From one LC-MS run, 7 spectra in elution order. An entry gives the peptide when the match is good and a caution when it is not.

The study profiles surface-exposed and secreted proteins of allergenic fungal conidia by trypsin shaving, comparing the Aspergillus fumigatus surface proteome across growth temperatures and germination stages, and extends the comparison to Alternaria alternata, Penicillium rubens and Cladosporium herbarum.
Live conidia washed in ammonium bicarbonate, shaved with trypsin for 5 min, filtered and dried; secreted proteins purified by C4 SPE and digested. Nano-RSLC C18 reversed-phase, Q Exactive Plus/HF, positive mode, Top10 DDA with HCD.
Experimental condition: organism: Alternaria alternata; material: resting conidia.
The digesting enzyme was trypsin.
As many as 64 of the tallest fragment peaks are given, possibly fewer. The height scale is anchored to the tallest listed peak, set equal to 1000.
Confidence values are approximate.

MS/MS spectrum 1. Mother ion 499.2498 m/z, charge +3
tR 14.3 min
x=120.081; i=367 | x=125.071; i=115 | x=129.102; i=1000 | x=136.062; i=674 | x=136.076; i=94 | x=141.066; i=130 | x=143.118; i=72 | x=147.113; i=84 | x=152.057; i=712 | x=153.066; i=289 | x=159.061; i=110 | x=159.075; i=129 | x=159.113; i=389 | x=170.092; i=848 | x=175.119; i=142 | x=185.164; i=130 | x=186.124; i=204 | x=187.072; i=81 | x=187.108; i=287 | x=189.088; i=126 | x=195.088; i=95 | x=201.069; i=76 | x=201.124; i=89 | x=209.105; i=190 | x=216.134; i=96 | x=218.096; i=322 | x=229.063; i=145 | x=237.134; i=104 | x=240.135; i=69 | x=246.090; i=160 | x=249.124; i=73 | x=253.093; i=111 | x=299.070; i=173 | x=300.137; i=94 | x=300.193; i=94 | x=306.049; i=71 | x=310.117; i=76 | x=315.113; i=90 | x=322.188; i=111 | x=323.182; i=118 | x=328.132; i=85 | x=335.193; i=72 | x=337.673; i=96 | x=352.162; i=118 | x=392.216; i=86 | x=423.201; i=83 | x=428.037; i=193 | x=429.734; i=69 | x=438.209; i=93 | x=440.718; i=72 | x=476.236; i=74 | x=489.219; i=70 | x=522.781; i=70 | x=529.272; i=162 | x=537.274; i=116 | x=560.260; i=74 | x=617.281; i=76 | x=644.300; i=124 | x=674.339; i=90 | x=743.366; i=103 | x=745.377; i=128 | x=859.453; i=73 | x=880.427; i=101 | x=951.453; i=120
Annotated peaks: y(3) at 335.193 | y(4) at 392.216 | y(5) at 529.272 | y(6) at 644.300 | y(7) at 743.366 | y(8) at 880.427 | y(8)^2 at 440.718 | y(9) at 951.453 | y(9)^2 at 476.236 | b(2) at 246.090 | y(2)-18 at 189.088 | b(2)-17 at 229.063 | b(3)-18 at 315.113 | a(2) at 218.096
Match: NMSVIAHVDHGKST (99%)
Molecular formula: C62H102N20O21S; Calculated mass: 1494.7249 Da; Share of listed intensity explained: 16%; Bond coverage: 8 of 13; Stretches of unproven order: N1-M2, S3-I5, K12-T14

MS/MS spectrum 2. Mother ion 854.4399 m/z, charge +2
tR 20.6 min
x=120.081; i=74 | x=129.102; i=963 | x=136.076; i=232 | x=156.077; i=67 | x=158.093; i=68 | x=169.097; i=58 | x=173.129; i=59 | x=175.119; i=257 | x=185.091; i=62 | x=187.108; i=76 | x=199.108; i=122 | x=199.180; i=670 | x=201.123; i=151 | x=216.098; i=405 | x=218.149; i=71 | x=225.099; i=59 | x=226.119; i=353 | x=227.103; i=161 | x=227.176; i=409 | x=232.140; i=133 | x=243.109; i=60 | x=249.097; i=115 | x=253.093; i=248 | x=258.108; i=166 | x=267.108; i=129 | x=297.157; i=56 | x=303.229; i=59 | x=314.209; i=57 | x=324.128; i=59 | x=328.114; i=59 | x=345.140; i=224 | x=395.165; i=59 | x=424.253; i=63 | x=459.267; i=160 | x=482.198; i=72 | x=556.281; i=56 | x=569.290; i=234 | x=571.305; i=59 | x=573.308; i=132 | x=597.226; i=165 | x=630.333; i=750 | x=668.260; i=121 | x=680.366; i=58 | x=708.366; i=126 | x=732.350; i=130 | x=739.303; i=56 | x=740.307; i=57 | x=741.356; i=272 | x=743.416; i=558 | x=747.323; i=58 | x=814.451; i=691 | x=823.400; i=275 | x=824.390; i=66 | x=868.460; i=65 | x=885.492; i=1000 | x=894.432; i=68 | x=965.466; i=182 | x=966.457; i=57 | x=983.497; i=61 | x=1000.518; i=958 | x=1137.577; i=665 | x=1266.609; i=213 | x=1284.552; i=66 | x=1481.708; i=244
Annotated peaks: y(1) at 175.119 | y(2) at 232.140 | y(5) at 459.267 | y(6) at 573.308 | y(7) at 630.333 | y(8) at 743.416 | y(9) at 814.451 | y(10) at 885.492 | y(11) at 1000.518 | y(12) at 1137.577 | y(12)^2 at 569.290 | y(13) at 1266.609 | y(15) at 1481.708 | y(15)^2 at 741.356 | b(2) at 227.176 | b(3) at 314.209 | b(5) at 571.305 | b(6) at 708.366 | b(7) at 823.400 | b(8) at 894.432 | b(9) at 965.466 | y(1)-17 at 158.093 | y(6)-17 at 556.281 | y(10)-17 at 868.460 | y(11)-17 at 983.497 | y(15)-18^2 at 732.350 | b(4)-18 at 424.253 | a(2) at 199.180 | internal-IS-28 at 173.129 | internal-IS at 201.123 | internal-SQ at 216.098 | internal-HD-28 at 225.099 | internal-EH-18 at 249.097 | internal-HD at 253.093 | internal-QE at 258.108 | internal-EH at 267.108 | internal-HDA at 324.128 | internal-SQE at 345.140 | internal-QEH at 395.165 | internal-SQEH at 482.198
Match: IISQEHDAALGNGGLGR (99%)
Molecular formula: C71H118N24O25; Calculated mass: 1706.8700 Da; Share of listed intensity explained: 76%; Bond coverage: 13 of 16; From protein: Alpha-1,4 glucan phosphorylase (AA0117_g8473, A0A177DKS6); Stretches of unproven order: G13-L15

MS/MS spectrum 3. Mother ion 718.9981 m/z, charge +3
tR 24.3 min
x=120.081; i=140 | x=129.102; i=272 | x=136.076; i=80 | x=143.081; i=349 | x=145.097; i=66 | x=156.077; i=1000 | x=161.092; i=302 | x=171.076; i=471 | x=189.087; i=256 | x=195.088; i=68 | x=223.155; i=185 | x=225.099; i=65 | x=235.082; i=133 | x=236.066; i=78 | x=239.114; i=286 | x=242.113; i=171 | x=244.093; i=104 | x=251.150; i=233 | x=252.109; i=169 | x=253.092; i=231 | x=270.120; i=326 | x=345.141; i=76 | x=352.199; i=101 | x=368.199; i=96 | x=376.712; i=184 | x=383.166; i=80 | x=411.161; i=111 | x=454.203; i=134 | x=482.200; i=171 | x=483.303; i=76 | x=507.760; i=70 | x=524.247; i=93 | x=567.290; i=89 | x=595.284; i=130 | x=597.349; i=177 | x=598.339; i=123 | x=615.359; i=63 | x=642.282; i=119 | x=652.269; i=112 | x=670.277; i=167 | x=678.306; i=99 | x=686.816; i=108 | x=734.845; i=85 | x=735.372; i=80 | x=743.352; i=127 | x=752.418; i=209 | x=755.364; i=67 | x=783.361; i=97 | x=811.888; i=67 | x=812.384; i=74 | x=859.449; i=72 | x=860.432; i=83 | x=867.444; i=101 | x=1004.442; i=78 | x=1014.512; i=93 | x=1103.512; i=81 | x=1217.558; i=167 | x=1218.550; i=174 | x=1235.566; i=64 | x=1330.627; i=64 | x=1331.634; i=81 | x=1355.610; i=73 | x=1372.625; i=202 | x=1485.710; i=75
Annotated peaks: y(1) at 156.077 | y(2) at 270.120 | y(6) at 752.418 | y(6)^2 at 376.712 | y(7) at 867.444 | y(8) at 1014.512 | y(8)^2 at 507.760 | y(12) at 1372.625 | y(12)^2 at 686.816 | y(13) at 1485.710 | y(13)^2 at 743.352 | y(14)^2 at 811.888 | b(2) at 189.087 | b(7) at 670.277 | b(8) at 783.361 | y(2)-18 at 252.109 | y(2)-17 at 253.092 | y(6)-17^2 at 368.199 | y(12)-17^2 at 678.306 | y(13)-17^2 at 734.845 | b(2)-18 at 171.076 | b(3)-18 at 242.113 | b(7)-18 at 652.269 | a(2) at 161.092 | a(7) at 642.282 | a(8) at 755.364 | internal-HL-28 at 223.155 | internal-TH at 239.114 | internal-AGD at 244.093 | internal-HL at 251.150 | internal-TAGD at 345.141 | internal-THL at 352.199 | internal-GDTH at 411.161 | internal-NRLV at 483.303 | immonium F at 120.081 | y(14)^2 iso1 at 812.384
Match: STAGDTHLGGEDFDNRLVNH (90%)
Molecular formula: C89H135N29O34; Calculated mass: 2153.9726 Da; Share of listed intensity explained: 67%; Bond coverage: 9 of 19; Stretches of unproven order: S1-T2, A3-T6, G9-D12, N15-V18

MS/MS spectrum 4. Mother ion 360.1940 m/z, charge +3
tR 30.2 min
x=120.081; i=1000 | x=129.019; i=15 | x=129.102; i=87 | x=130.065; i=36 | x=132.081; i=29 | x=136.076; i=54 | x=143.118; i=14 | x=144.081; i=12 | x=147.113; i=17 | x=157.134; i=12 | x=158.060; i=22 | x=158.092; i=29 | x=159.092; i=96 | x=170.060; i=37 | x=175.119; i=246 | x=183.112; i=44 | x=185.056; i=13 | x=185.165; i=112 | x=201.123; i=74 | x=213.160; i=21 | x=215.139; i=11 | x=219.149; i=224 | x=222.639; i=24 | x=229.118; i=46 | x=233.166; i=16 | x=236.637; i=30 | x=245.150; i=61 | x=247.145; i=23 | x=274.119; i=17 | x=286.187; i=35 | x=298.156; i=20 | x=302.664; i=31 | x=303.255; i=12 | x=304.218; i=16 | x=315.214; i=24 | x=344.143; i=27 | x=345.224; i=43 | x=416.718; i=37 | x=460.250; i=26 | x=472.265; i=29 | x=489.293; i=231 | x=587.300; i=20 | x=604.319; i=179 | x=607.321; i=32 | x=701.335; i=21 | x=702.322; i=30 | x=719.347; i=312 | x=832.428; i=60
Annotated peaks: y(1) at 175.119 | y(3) at 489.293 | y(3)^2 at 245.150 | y(4) at 604.319 | y(4)^2 at 302.664 | y(5) at 719.347 | y(6) at 832.428 | y(6)^2 at 416.718 | b(2) at 247.145 | y(1)-17 at 158.092 | y(2)-17 at 286.187 | y(3)-17 at 472.265 | y(3)-17^2 at 236.637 | y(5)-18 at 701.335 | y(5)-17 at 702.322 | a(2) at 219.149 | internal-VL-28 at 185.165 | internal-LD-28 at 201.123 | internal-VL at 213.160 | internal-LD at 229.118 | internal-LDD at 344.143 | immonium F at 120.081 | immonium W at 159.092
Match: FVLDDWKR (99%)
Molecular formula: C51H75N13O13; Calculated mass: 1077.5607 Da; Share of listed intensity explained: 82%; Bond coverage: 5 of 7; Stretches of unproven order: F1-V2, W6-K7

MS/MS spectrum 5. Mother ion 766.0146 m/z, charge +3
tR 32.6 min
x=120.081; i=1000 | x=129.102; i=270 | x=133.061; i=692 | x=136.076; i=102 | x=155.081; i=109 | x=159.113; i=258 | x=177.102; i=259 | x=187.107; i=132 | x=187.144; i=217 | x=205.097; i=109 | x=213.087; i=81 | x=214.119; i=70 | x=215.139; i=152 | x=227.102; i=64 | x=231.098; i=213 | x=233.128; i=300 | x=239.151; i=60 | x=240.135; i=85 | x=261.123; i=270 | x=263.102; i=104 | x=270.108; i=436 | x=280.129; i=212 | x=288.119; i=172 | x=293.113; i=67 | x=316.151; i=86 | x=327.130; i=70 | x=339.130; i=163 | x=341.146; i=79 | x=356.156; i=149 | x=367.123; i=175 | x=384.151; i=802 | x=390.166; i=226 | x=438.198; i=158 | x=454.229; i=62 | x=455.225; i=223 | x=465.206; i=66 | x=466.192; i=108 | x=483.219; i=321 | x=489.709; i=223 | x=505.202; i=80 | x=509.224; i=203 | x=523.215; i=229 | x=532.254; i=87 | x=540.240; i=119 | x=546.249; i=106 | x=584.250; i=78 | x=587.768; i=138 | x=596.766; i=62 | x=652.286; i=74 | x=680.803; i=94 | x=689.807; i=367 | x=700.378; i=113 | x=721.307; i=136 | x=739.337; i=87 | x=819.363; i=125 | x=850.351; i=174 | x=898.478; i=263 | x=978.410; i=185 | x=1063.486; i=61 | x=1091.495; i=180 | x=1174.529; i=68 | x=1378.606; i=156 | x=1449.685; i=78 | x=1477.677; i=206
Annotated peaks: y(1) at 133.061 | y(2) at 280.129 | y(8) at 819.363 | b(2) at 187.107 | b(3) at 316.151 | b(5) at 584.250 | b(6) at 721.307 | b(7) at 850.351 | b(8) at 978.410 | b(8)^2 at 489.709 | b(9) at 1091.495 | b(9)^2 at 546.249 | b(12) at 1378.606 | b(12)^2 at 689.807 | b(13) at 1477.677 | b(13)^2 at 739.337 | y(2)-17 at 263.102 | b(10)-18 at 1174.529 | b(10)-18^2 at 587.768 | b(11)-18^2 at 652.286 | b(12)-18^2 at 680.803 | a(2) at 159.113 | a(13) at 1449.685 | internal-PG at 155.081 | internal-GF-28 at 177.102 | internal-LT-28 at 187.144 | internal-GF at 205.097 | internal-TE-18 at 213.087 | internal-NV at 214.119 | internal-LT at 215.139 | internal-TE at 231.098 | internal-PGD at 270.108 | internal-TEG at 288.119 | internal-PGDN at 384.151 | internal-PGDNV at 483.219 | internal-PGDNVG at 540.240 | immonium F at 120.081
Match: SVEMHHEQLTEGVPGDNVGFN (99%)
Molecular formula: C97H146N28O35S; Calculated mass: 2295.0226 Da; Share of listed intensity explained: 68%; Bond coverage: 11 of 20; Stretches of unproven order: S1-V2, M4-H5, T10-G12, P14-G19

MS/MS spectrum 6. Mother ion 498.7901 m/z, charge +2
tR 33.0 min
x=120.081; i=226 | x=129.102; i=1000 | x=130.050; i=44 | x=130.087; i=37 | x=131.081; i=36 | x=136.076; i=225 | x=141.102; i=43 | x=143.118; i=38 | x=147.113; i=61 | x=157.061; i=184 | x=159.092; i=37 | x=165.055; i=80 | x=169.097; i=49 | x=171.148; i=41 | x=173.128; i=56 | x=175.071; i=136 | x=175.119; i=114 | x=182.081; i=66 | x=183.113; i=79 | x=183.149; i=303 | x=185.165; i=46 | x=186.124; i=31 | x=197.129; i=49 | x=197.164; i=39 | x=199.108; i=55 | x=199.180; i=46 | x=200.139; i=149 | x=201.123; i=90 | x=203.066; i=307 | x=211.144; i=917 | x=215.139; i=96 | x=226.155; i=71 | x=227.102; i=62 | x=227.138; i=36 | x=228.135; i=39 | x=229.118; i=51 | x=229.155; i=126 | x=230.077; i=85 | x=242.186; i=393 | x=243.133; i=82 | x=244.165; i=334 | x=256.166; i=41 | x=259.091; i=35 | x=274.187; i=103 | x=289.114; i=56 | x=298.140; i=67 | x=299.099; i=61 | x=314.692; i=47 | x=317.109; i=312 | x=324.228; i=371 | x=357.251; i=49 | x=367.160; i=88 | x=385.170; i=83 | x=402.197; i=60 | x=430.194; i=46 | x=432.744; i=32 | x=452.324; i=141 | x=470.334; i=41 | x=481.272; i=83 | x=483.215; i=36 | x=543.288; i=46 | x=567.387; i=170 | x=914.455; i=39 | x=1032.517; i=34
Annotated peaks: y(2) at 244.165 | y(3) at 357.251 | y(4) at 470.334 | y(5) at 567.387 | b(2) at 203.066 | b(3) at 317.109 | b(4) at 430.194 | y(2)-18 at 226.155 | y(2)-17 at 227.138 | y(4)-18 at 452.324 | b(3)-18 at 299.099 | b(8)-17^2 at 432.744 | a(2) at 175.071 | a(3) at 289.114 | a(4) at 402.197
Match: SDNIPLIKP (99%)
Molecular formula: C45H77N11O14; Calculated mass: 995.5651 Da; Share of listed intensity explained: 23%; Bond coverage: 6 of 8; Stretches of unproven order: S1-D2, K8-P9

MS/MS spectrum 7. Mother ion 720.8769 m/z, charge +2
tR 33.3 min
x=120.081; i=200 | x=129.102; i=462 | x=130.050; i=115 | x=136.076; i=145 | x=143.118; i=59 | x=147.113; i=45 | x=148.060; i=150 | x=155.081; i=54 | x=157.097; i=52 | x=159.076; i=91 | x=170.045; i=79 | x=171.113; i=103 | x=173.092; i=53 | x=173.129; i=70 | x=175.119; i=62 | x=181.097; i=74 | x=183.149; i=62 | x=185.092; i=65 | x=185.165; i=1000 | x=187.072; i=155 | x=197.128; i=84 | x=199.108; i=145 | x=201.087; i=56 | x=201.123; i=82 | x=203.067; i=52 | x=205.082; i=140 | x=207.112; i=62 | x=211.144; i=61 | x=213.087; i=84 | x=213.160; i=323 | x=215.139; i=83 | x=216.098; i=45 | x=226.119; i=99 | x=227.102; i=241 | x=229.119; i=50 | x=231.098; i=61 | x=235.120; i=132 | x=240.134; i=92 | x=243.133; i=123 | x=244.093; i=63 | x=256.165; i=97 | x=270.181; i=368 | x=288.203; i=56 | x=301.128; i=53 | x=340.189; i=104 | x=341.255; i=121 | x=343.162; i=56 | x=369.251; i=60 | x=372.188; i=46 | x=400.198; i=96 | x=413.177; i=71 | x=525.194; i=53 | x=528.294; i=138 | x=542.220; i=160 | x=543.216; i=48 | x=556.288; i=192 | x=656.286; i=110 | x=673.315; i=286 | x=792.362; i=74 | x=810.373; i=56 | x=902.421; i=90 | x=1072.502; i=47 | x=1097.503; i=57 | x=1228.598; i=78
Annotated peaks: y(6) at 673.315 | y(7) at 810.373 | y(9) at 1072.502 | y(11) at 1228.598 | b(2) at 213.160 | b(3) at 270.181 | b(4) at 369.251 | y(2)-18 at 243.133 | y(6)-17 at 656.286 | y(7)-18 at 792.362 | a(2) at 185.165 | a(4) at 341.255 | internal-GVV at 256.165 | internal-VYH at 400.198 | internal-PSNN at 413.177 | internal-PSNNE at 542.220 | immonium Y at 136.076
Match: VIGVVYHPSNNEL (80%)